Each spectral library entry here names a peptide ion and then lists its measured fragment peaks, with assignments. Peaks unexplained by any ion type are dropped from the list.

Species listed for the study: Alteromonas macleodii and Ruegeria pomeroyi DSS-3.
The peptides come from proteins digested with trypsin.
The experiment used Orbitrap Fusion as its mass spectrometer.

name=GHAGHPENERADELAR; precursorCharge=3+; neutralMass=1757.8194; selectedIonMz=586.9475
Product m/z, Intensity, ion
167.093, 30.57, a2
175.120, 24.01, y1
195.088, 100.00, b2
209.104, 3.46, internal HA
238.131, 4.21, a3
248.116, 7.26, b3-18
266.126, 40.62, b3
323.146, 4.75, b4
359.240, 4.93, y3
460.206, 13.95, b5
488.285, 20.65, y4
650.320, 63.57, y11(2+)
718.849, 18.71, y12(2+)
747.360, 34.94, y13(2+)
747.863, 39.43, y13(2+) 13C
782.877, 71.14, y14(2+)
Confidence: near certain, 99%

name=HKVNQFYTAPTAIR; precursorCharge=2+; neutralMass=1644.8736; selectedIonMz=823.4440
Product m/z, Intensity, ion
158.092, 8.42, y1-17
169.097, 10.17, internal AP
175.119, 44.29, y1
248.151, 36.81, b2-18
266.161, 72.45, b2
347.219, 44.26, b3-18
365.228, 24.40, b3
557.340, 24.80, y5
607.332, 4.96, b5
628.377, 11.92, y6
729.424, 27.34, y7
754.397, 8.30, b6
754.918, 15.00, y13(2+)
814.436, 12.49, p-18(2+)
814.936, 28.78, p-17(2+)
892.490, 29.89, y8
1001.497, 17.84, b8-17
1039.554, 26.83, y9
1167.620, 16.34, y10
1281.659, 62.48, y11
1380.729, 100.00, y12
Confidence: near certain, 99%

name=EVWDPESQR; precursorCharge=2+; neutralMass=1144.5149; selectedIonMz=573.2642
Product m/z, Intensity, ion
158.092, 2.26, y1-17
159.092, 34.99, imm. W
175.119, 10.99, y1
199.107, 1.62, internal PE-28
201.123, 34.64, a2
211.107, 4.40, b2-18
213.085, 1.44, internal DP
216.098, 1.55, internal SQ
227.103, 2.59, internal PE
229.117, 6.29, b2
274.118, 1.80, internal WD-28
286.152, 1.70, y2-17
302.113, 10.85, internal WD
303.176, 1.87, y2
308.656, 13.73, y5(2+)
373.183, 1.54, y3-17
390.208, 13.01, y3
397.184, 4.27, b3-18
442.190, 1.37, internal PESQ
450.695, 4.17, y7-17(2+)
512.211, 1.41, b4-18
519.252, 5.35, y4
598.292, 2.31, y5-18
599.278, 4.98, y5-17
616.304, 100.00, y5
731.329, 12.99, y6
917.409, 16.58, y7
Confidence: near certain, 99%

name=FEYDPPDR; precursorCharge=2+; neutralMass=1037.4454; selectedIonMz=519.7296
Product m/z, Intensity, ion
158.092, 2.20, y1-17
175.119, 22.33, y1
185.092, 1.12, internal DP-28
213.087, 1.62, internal DP
242.629, 6.93, y4(2+)
249.123, 41.70, a2
251.103, 1.63, internal YD-28
273.119, 1.83, y2-17
277.118, 19.30, b2
279.097, 1.56, internal YD
290.145, 2.69, y2
310.140, 1.12, internal DPP
370.171, 1.98, y3-17
387.199, 5.93, y3
466.241, 8.92, y4-18
467.227, 5.93, y4-17
484.251, 100.00, y4
599.279, 1.90, y5
762.341, 4.69, y6
891.387, 2.17, y7
Confidence: near certain, 99%